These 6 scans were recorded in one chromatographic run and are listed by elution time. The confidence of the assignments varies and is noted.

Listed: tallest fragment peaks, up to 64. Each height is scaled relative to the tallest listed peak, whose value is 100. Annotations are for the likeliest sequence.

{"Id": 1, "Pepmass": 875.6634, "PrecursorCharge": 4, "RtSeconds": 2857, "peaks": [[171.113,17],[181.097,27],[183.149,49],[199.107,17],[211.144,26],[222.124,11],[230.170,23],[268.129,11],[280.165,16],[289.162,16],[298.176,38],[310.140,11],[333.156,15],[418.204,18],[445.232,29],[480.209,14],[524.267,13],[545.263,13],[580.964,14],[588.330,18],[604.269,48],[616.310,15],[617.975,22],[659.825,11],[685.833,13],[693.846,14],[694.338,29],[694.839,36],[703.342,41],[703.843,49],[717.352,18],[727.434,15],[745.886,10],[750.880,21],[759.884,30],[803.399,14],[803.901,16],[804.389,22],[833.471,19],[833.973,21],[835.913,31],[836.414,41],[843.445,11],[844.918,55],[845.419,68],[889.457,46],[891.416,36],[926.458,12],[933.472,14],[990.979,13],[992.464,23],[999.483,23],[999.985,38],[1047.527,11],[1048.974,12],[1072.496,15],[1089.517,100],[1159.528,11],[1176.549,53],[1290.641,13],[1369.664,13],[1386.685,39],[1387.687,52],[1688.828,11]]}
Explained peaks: [(171.113, "int LG"), (181.097, "int TP-H2O"), (183.149, "int PL-CO"), (199.107, "int TP"), (211.144, "int PL"), (230.170, "cleaved tag"), (280.165, "int PLS-H2O"), (289.162, "y2"), (298.176, "int PLS"), (418.204, "y3"), (545.263, "y10^2"), (604.269, "y5"), (693.846, "y13^2"), (694.338, "b12-H3PO4^2"), (694.839, "b12-H3PO4^2 isotope"), (717.352, "y6"), (750.880, "b13-H3PO4^2"), (804.389, "y7"), (844.918, "b15-H3PO4^2"), (845.419, "b15-H3PO4^2 isotope"), (891.416, "y8"), (992.464, "y9"), (999.483, "y19-NH3^2"), (999.985, "y19-NH3^2 isotope"), (1048.974, "b18-NH3^2"), (1072.496, "y10-NH3"), (1089.517, "y10"), (1159.528, "y11-NH3"), (1176.549, "y11"), (1369.664, "y13-NH3"), (1386.685, "y13"), (1387.687, "y13 isotope"), (1688.828, "b15-H3PO4")]
Ranked matches: {"[TMT6plex]-RS[Phospho]N[Deamidated]SVDTGPSSSLSTPTEPLSPTSSLGEERN": "highly likely, 85%"}
Mods: a TMT 6/10/11-plex tag on the N-terminus, phosphorylation on S2 and deamidation on N3
Intensity explained: 62%
Bond coverage: 10 of 30
Organism: Mus musculus

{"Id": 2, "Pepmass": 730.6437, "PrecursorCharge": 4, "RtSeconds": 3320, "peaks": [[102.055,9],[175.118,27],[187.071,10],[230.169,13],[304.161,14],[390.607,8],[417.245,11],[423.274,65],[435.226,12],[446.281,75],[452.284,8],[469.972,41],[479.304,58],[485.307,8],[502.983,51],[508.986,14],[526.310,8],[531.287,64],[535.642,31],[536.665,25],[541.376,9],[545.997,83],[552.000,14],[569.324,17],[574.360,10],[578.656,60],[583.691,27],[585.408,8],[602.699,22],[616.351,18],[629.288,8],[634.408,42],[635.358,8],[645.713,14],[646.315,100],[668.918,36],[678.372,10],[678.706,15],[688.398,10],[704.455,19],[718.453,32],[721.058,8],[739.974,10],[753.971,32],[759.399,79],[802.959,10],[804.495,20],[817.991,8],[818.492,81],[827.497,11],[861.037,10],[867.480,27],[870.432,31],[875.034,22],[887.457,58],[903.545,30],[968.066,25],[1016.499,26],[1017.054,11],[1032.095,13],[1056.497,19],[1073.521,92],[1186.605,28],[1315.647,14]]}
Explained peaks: [(102.055, "Imm-E"), (175.118, "y1"), (187.071, "int AD"), (230.169, "cleaved tag"), (304.161, "y2"), (417.245, "y3"), (423.274, "b5^3"), (435.226, "y7-H2O^2"), (531.287, "y4"), (535.642, "b8^3"), (541.376, "b3^2"), (578.656, "b9^3"), (616.351, "b10^3"), (629.288, "y5-NH3"), (634.408, "b5^2"), (635.358, "b11^3"), (646.315, "y5"), (668.918, "b6-H3PO4^2"), (678.372, "b12^3"), (678.706, "b12^3 isotope"), (718.453, "b7-H3PO4^2"), (721.058, "b13^3"), (753.971, "b8-H3PO4^2"), (759.399, "y6"), (802.959, "b8^2"), (818.492, "b9-H3PO4^2"), (867.480, "b9^2"), (870.432, "y7-NH3"), (875.034, "b10-H3PO4^2"), (887.457, "y7"), (903.545, "b11-H3PO4^2"), (968.066, "b12-H3PO4^2"), (1016.499, "y8"), (1017.054, "b12^2"), (1032.095, "b13-H3PO4^2"), (1056.497, "y9-NH3"), (1073.521, "y9"), (1186.605, "y10"), (1315.647, "y11")]
Ranked matches: {"[TMT6plex]-K[TMT6plex]K[TMT6plex]HADS[Phospho]VAELGEQIDNLQ[Deamidated]R": "highly likely, 90%"}
Mods: a TMT 6/10/11-plex tag on the N-terminus, a TMT 6/10/11-plex tag on K1, a TMT 6/10/11-plex tag on K2, phosphorylation on S6 and deamidation on Q18
Intensity explained: 67%
Bond coverage: 13 of 18

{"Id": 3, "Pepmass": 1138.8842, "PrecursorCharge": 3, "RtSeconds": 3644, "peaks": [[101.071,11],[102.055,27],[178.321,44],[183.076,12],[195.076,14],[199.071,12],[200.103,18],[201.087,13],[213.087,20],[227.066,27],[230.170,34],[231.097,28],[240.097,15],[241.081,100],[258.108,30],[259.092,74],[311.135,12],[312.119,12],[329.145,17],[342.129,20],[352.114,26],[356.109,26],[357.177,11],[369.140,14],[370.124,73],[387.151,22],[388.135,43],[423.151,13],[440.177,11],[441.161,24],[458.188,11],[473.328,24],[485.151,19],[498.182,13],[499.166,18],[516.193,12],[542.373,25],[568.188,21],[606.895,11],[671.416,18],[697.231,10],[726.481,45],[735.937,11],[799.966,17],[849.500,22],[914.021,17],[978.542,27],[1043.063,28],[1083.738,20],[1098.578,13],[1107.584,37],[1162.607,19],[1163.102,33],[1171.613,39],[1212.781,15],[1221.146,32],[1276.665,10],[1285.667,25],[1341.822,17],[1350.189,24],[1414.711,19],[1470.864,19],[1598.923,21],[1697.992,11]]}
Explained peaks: [(101.071, "Imm-Q"), (102.055, "Imm-E"), (230.170, "cleaved tag"), (473.328, "y2"), (542.373, "y5^2"), (606.895, "y6^2"), (671.416, "y7^2"), (726.481, "y4"), (735.937, "y8^2"), (1083.738, "y5"), (1212.781, "y6"), (1341.822, "y7"), (1470.864, "y8")]
Ranked matches: {"[TMT6plex]-S[Phospho]DEETEQVEEEAQEEEEK[TMT6plex]PRPK[TMT6plex] selected as M+2": "about even, 60%", "[TMT6plex]-SDEET[Phospho]EQVEEEAQEEEEK[TMT6plex]PRPK[TMT6plex] selected as M+2": "less likely, 25%"}
Organism: Mus musculus

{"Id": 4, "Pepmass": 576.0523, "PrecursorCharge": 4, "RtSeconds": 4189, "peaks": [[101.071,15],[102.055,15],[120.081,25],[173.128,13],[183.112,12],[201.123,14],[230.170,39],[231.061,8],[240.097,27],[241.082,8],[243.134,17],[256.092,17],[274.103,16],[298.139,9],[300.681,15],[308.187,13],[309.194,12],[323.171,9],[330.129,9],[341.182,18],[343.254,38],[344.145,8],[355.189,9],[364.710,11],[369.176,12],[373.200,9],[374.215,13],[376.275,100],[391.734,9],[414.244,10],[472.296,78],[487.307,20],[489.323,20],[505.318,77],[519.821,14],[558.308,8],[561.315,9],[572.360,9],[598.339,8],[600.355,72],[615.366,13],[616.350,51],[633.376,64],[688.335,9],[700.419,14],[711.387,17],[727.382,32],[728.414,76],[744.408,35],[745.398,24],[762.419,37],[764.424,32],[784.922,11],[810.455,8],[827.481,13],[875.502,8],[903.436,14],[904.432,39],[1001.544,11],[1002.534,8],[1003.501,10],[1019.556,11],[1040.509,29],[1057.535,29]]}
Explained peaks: nothing assigned
Ranked matches: no peptide assigned

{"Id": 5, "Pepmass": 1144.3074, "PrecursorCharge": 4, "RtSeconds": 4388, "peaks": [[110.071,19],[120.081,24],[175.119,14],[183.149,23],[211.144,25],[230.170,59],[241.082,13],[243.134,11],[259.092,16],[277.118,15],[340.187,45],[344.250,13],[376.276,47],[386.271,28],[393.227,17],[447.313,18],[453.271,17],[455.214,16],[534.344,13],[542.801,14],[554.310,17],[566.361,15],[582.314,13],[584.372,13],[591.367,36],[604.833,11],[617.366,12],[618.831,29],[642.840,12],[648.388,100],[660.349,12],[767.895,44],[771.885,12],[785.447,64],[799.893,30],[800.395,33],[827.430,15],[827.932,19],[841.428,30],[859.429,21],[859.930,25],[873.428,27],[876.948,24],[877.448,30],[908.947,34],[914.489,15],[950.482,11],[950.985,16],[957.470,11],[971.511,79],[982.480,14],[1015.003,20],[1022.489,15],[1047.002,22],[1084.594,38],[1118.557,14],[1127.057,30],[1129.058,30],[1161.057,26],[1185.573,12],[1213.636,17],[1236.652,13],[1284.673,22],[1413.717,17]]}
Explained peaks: [(110.071, "Imm-H"), (120.081, "Imm-F"), (183.149, "int PL-CO"), (211.144, "int PL"), (230.170, "cleaved tag"), (241.082, "int EE-H2O"), (243.134, "int EL"), (259.092, "int EE"), (277.118, "int FE"), (340.187, "int PLE"), (376.276, "y1"), (386.271, "b1"), (393.227, "y6^2"), (447.313, "y2"), (453.271, "int PLEL"), (455.214, "int ELDP"), (534.344, "y3"), (542.801, "y9^2"), (554.310, "b9^2"), (566.361, "b3-H2O"), (582.314, "int PLELE"), (584.372, "b3"), (591.367, "y4"), (618.831, "b10^2"), (642.840, "y11^2"), (648.388, "y5"), (771.885, "y13^2"), (785.447, "y6"), (799.893, "b13^2"), (800.395, "b13^2 isotope"), (873.428, "b14^2"), (908.947, "b15^2"), (914.489, "y7"), (957.470, "y16^2"), (971.511, "y8"), (982.480, "b16^2"), (1047.002, "b17^2"), (1084.594, "y9"), (1127.057, "y19^2"), (1161.057, "b19^2"), (1213.636, "y10"), (1236.652, "b10"), (1284.673, "y11"), (1413.717, "y12")]
Ranked matches: {"[TMT6plex]-RPTPPASGNEM[Oxidation]TNFAFELDPLELEEEEAELGEHGGSAK[TMT6plex] selected as M+1": "almost certain, 99%"}
Mods: a TMT 6/10/11-plex tag on the N-terminus, oxidation on M11 and a TMT 6/10/11-plex tag on K38
Intensity explained: 75%
Bond coverage: 24 of 37
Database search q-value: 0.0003

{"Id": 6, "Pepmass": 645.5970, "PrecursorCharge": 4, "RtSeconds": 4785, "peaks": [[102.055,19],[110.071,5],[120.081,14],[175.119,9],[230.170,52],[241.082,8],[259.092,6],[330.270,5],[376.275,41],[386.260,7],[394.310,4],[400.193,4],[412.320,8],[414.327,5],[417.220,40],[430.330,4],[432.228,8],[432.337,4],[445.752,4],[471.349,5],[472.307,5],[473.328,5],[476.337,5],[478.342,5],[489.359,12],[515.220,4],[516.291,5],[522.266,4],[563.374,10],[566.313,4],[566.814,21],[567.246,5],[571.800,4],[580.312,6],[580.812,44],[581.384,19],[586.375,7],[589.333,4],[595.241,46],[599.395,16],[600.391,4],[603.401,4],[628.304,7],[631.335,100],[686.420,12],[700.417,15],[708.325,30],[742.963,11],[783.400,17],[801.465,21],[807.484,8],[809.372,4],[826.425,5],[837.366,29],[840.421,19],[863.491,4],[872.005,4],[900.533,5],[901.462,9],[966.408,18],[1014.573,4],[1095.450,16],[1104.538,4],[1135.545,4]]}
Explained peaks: [(102.055, "Imm-E"), (230.170, "cleaved tag"), (376.275, "y1"), (471.349, "y2-H2O"), (489.359, "y2"), (567.246, "a3"), (586.375, "y3-NH3"), (595.241, "b3"), (600.391, "int ELK[TMT6plex]"), (603.401, "y3"), (686.420, "y8^2"), (700.417, "y4"), (708.325, "b4"), (742.963, "y9^2"), (783.400, "b9^2"), (801.465, "y5"), (807.484, "y10^2"), (809.372, "a5"), (837.366, "b5"), (840.421, "b10^2"), (863.491, "y11-NH3^2"), (872.005, "y11^2"), (900.533, "y6"), (966.408, "b6"), (1014.573, "y7"), (1095.450, "b7")]
Ranked matches: {"[TMT6plex]-C[Methylthio]SELEEELK[TMT6plex]NVTN[Ammonia-loss]NLK[TMT6plex]": "more likely than not, 70%", "[TMT6plex]-C[Methylthio]SELEEELK[TMT6plex]NVTNN[Ammonia-loss]LK[TMT6plex]": "less likely, 5%"}

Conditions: Biological source: Mus musculus. Enzyme: trypsin. The instrument in this experiment was Orbitrap Fusion Lumos.